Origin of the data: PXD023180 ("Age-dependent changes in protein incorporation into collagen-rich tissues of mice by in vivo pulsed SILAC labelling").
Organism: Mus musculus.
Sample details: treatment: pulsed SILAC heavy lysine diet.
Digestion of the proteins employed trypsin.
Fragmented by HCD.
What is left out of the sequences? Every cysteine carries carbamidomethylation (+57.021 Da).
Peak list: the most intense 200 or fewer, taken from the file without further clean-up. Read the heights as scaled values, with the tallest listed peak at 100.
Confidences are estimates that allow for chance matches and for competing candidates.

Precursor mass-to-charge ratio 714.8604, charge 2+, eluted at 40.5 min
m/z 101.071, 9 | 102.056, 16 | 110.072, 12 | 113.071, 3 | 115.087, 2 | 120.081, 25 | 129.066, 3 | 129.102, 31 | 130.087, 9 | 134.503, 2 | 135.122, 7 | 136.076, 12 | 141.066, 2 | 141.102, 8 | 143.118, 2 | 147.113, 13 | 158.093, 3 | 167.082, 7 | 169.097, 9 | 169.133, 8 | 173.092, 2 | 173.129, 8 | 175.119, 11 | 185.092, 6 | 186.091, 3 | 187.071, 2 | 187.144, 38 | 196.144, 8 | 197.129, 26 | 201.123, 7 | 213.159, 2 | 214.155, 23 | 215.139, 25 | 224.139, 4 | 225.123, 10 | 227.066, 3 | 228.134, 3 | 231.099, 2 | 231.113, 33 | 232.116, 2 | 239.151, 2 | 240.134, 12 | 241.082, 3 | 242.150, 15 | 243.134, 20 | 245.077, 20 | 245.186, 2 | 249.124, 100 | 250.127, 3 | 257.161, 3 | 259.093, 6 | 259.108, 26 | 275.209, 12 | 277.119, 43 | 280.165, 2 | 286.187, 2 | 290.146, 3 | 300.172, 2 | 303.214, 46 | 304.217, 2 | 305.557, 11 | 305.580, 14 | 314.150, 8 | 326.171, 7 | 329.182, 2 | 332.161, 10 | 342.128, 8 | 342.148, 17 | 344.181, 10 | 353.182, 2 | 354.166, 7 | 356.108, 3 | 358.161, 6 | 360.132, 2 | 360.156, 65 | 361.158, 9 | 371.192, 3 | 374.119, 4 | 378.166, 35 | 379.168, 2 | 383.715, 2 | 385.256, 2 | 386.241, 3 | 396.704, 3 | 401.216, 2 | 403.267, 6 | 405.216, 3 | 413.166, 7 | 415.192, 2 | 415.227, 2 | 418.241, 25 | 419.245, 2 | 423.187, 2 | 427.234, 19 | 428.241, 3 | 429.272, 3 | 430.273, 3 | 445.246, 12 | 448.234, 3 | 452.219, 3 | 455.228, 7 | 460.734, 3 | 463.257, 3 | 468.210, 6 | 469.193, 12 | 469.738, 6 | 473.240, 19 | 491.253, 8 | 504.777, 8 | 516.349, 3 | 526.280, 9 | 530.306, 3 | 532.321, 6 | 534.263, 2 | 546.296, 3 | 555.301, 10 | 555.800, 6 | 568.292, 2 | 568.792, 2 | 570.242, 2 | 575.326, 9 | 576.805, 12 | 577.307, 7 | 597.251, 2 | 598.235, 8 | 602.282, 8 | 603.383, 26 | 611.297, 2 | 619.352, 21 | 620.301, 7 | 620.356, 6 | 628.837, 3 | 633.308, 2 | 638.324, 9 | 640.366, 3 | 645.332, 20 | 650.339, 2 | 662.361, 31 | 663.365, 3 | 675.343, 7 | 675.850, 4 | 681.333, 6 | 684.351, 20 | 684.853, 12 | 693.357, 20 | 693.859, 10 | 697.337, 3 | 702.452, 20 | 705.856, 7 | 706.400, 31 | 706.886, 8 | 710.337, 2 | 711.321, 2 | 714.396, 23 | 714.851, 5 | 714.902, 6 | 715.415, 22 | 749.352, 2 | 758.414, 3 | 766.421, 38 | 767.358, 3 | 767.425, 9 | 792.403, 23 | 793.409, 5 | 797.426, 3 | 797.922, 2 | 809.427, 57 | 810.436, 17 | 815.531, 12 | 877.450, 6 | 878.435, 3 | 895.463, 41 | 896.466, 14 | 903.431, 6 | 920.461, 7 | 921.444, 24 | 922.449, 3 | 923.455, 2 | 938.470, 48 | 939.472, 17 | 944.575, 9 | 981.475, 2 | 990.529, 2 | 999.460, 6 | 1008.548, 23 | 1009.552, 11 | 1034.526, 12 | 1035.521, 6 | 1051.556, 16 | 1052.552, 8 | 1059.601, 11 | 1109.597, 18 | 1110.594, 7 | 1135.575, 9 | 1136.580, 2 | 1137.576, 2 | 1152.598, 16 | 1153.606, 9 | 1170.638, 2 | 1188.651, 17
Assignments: 147.113 y1 +K, 303.214 y2 +R, 418.241 y3 +D, 575.326 y4 +R[+0.9840], 662.361 y5 +S, 809.427 y6 +F, 405.216 y6 2+, 938.470 y7 +E, 469.738 y7 2+, 1051.556 y8 +L, 526.280 y8 2+, 1152.598 y9 +T, 576.805 y9 2+, 650.339 y10 2+ +F, 277.119 b2 +EF, 378.166 b3 +T, 491.253 b4 +L, 767.358 b6 +EF, 129.102 y1-H2O, 130.087 y1-NH3, 286.187 y2-NH3, 401.216 y3-NH3, 645.332 y5-NH3, 792.403 y6-NH3, 396.704 y6-NH3 2+, 920.461 y7-H2O, 921.444 y7-NH3, 460.734 y7-H2O 2+, 1034.526 y8-NH3, 1135.575 y9-NH3, 568.292 y9-NH3 2+, 259.108 b2-H2O, 360.156 b3-H2O, 473.240 b4-H2O, 602.282 b5-H2O, 749.352 b6-H2O, 102.056 a1, 249.124 a2, 463.257 a4, 705.856 p-H2O 2+, 187.144 internal TL-CO, 197.129 internal TL-H2O, 215.139 internal TL, 225.123 internal LE-H2O, 243.134 internal LE, 326.171 internal TLE-H2O, 344.181 internal TLE, 120.081 Imm-F, 250.127 a2 13C, 304.217 y2 13C, 361.158 b3-H2O 13C, 379.168 b3 13C, 419.245 y3 13C, 568.792 y9-NH3 2+ 13C, 577.307 y9 2+ 13C, 663.365 y5 13C, 793.409 y6-NH3 13C, 810.436 y6 13C, 922.449 y7-NH3 13C, 923.455 y7-NH3 13C2, 939.472 y7 13C, 1035.521 y8-NH3 13C, 1052.552 y8 13C, 1136.580 y9-NH3 13C, 1137.576 y9-NH3 13C2, 1153.606 y9 13C
Interpretation: EFTLEFSR[+0.9840]DRK
Confidence in the match: 0.90
Molecular formula: C63H97N17O21 | Theoretical neutral mass: 1427.7045 Da | Precursor error: +1.2 ppm | Share of listed intensity explained: 50% | Bond coverage: 10 of 10 | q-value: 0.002 | Neutral mass: 1427.706 Da | Residues whose order the peaks leave open: none